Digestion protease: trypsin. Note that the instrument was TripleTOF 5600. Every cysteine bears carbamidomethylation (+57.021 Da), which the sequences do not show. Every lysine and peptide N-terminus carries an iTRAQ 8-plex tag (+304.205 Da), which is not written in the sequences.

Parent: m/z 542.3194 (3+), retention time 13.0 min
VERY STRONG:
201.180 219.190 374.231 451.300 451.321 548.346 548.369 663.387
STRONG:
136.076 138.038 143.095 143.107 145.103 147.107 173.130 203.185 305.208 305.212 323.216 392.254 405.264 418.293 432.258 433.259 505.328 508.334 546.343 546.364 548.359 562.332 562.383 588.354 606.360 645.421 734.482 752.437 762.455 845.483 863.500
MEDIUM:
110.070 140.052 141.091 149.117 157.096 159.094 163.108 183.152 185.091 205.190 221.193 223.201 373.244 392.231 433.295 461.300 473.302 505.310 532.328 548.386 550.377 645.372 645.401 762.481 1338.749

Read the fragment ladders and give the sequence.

Precursor m/z = 542.3194, charge = 3+, neutral mass = 1623.936 Da.

b series from the N-terminal end, starting value H+ (1.007):
b1 392.254: +391.247 = S with the terminal +304.21
b2 505.328: +113.074 = L/I
b3 606.360: +101.032 = T
b4 663.387: +57.027 = G
b5 762.455: +99.068 = V
b6 863.500: +101.045 = T
MH+ less water exceeds the last b ion by 743.43, corresponding to an unread stretch

That gives SLTGVT<743.43>; these steps do not settle the rest. I and L are not distinguished.

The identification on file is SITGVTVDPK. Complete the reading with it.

Gap 743.43 -> VDPK(itraq8) (743.448)
Peptide mass: 1623.966 Da (calculated).

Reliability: 0.99
Peak labels:
tag ion: 305.212
b1: 392.254
y5^2: 432.258
y1: 451.321
b2: 505.328
y2: 548.369
b3-H2O: 588.354
b3: 606.360
b4-H2O: 645.401
b4: 663.387
b5: 762.455
b6-H2O: 845.483
b6: 863.500